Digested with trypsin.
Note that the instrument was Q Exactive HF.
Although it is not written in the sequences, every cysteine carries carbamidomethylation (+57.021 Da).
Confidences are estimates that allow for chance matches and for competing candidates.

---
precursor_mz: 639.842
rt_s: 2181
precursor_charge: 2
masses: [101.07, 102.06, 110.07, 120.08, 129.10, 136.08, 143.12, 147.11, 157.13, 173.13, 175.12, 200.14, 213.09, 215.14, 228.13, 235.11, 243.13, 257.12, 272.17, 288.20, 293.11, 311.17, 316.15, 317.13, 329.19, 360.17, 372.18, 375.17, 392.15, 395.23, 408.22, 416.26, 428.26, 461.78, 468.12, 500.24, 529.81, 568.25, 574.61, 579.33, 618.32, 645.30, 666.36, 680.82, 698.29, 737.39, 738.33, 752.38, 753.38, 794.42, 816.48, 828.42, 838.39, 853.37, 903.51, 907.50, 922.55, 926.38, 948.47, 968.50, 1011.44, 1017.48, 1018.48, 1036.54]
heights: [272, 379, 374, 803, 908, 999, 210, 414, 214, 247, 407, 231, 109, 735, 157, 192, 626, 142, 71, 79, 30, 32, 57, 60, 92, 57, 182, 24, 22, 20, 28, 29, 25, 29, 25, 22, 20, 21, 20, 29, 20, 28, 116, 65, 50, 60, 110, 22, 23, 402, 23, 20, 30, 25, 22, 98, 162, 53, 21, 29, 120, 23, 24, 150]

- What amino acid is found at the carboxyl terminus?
  Arginine, symbol R.

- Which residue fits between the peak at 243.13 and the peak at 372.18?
  The gap is 129.05, which matches glutamate (E), residue mass 129.04.

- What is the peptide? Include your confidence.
  IEEIGASYAIGR
Confidence: 98%

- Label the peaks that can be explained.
  immonium E 102.06; immonium Y 136.08; y1 175.12; a2 215.14; b2 243.13; b3 372.18; y4 416.26; y5 579.33; y6 666.36; y7 737.39; y8 794.42; y9 907.50; y10 1036.54